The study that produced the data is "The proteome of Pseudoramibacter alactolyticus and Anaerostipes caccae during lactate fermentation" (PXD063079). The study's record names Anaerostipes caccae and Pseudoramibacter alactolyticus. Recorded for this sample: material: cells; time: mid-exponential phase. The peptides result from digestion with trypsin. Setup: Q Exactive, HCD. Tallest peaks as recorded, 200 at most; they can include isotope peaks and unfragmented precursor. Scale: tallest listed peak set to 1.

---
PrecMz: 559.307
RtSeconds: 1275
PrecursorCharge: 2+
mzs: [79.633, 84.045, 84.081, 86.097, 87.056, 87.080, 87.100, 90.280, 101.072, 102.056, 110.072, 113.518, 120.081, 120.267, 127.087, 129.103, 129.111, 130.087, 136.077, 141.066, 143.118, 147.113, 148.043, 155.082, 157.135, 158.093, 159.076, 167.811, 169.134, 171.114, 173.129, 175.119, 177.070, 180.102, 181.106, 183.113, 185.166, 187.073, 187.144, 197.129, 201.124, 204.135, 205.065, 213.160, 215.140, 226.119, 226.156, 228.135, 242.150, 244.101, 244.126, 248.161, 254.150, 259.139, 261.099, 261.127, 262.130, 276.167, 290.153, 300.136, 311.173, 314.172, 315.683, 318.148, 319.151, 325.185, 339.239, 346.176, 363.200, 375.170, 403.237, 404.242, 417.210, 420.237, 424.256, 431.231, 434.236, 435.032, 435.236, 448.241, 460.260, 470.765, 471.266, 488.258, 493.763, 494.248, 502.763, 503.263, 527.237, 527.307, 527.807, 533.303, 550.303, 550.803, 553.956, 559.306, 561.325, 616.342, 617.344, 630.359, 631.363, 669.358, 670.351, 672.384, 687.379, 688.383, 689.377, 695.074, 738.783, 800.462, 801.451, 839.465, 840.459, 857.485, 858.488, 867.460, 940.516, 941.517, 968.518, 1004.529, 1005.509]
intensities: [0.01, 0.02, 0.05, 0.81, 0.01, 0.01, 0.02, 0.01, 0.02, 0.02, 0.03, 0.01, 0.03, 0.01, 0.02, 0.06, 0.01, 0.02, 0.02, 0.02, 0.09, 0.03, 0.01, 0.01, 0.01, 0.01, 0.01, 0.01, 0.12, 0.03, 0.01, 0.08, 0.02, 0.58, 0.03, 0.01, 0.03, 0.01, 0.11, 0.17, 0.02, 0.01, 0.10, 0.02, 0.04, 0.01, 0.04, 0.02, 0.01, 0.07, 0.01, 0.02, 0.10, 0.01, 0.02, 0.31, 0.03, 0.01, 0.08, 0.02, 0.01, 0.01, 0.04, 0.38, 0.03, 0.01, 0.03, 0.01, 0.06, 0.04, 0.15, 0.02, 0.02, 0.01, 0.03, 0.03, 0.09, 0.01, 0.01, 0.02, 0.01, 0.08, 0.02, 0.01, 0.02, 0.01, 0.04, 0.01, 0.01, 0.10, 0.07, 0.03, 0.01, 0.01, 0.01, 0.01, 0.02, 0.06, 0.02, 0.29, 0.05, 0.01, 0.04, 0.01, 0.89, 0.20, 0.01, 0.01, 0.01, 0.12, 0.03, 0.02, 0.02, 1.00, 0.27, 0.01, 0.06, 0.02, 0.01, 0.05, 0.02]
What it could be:
- IM[+15.9949]GIGPVASTR, probability 99%
Elemental formula: C47H84N14O15S
Cleavages seen: 10 of 10
Organism: Anaerostipes caccae
Neutral mass: 1116.599 Da
Stretches of unproven order: none
What each peak is: imm(L/I) = 86.097 | imm(L/I) M+1 = 87.100 | internal-GP-CO = 127.087 | internal-AS-H2O = 141.066 | internal-GI-CO = 143.118 | internal-GP = 155.082 | y1-NH3 = 158.093 | internal-AS = 159.076 | internal-GI = 171.114 | y1 = 175.119 | internal-M[+15.9949]G-CO = 177.070 | b2-CH4SO = 197.129 | internal-M[+15.9949]G = 205.065 | internal-GIG = 228.135 | b3-CH4SO = 254.150 | y2-NH3 = 259.139 | b2 = 261.127 | b2 M+1 = 262.130 | y2 = 276.167 | a3 = 290.153 | b3-H2O = 300.136 | y6++ = 315.683 | b3 = 318.148 | b3 M+1 = 319.151 | internal-GIGP = 325.185 | y3-NH3 = 346.176 | y3 = 363.200 | internal-M[+15.9949]GIG = 375.170 | a4 = 403.237 | a4 M+1 = 404.242 | y4-NH3 = 417.210 | y9-H2O++ = 420.237 | b5-CH4SO = 424.256 | b4 = 431.231 | y4 = 434.236 | y4 M+1 = 435.236 | a5 = 460.260 | y10-CH4SO++ = 470.765 | y10-CH4SO++ M+1 = 471.266 | b5 = 488.258 | y10-H2O++ = 493.763 | y10-NH3++ = 494.248 | y10++ = 502.763 | y10++ M+1 = 503.263 | precursor-CH4SO++ = 527.307 | precursor-CH4SO++ M+1 = 527.807 | y5 = 533.303 | precursor-H2O++ = 550.303 | precursor-H2O++ M+1 = 550.803 | precursor++ = 559.306 | y6 = 630.359 | y6 M+1 = 631.363 | y7-NH3 = 670.351 | y7 = 687.379 | y7 M+1 = 688.383 | y8 = 800.462 | y9 = 857.485 | y9 M+1 = 858.488 | y10-CH4SO = 940.516 | y10-CH4SO M+1 = 941.517 | y10 = 1004.529